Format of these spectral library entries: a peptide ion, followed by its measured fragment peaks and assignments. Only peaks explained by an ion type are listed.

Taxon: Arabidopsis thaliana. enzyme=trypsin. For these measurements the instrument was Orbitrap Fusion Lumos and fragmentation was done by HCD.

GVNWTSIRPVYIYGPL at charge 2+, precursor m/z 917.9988
157.097 ... 4 [b2]
159.092 ... 7 [immonium W]
211.144 ... 5 [y2-H2O]
229.155 ... 100 [y2]
268.166 ... 7 [y3-H2O]
271.141 ... 10 [b3]
286.177 ... 33 [y3]
449.243 ... 7 [y4]
914.492 ... 14 [b8]
1077.619 ... 10 [y9]
1110.604 ... 6 [b10]
1245.676 ... 12 [a11]
1273.685 ... 16 [b11]
1277.727 ... 9 [y11]
1358.770 ... 29 [a12]
1378.782 ... 14 [y12]
1386.765 ... 21 [b12]
1521.840 ... 26 [a13]
1549.834 ... 23 [b13]
1564.864 ... 6 [y13]
1578.858 ... 14 [a14]
1606.856 ... 32 [b14]
Estimated probability: 99%

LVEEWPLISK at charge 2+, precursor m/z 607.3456
129.102 ... 28 [y1-H2O]
130.086 ... 5 [y1-NH3]
147.113 ... 15 [y1]
159.092 ... 17 [immonium W]
185.165 ... 100 [a2]
213.160 ... 43 [b2]
234.145 ... 18 [y2]
324.229 ... 9 [internal PLI]
342.202 ... 8 [b3]
347.229 ... 13 [y3]
358.161 ... 4 [internal VEE]
397.225 ... 5 [internal WPL]
445.173 ... 5 [internal EEW]
460.315 ... 4 [y4]
471.244 ... 4 [b4]
539.355 ... 4 [y5-H2O]
557.367 ... 61 [y5]
743.443 ... 50 [y6]
872.487 ... 23 [y7]
983.519 ... 10 [y8-H2O]
1001.532 ... 73 [y8]
1100.593 ... 8 [y9]
Estimated probability: 99%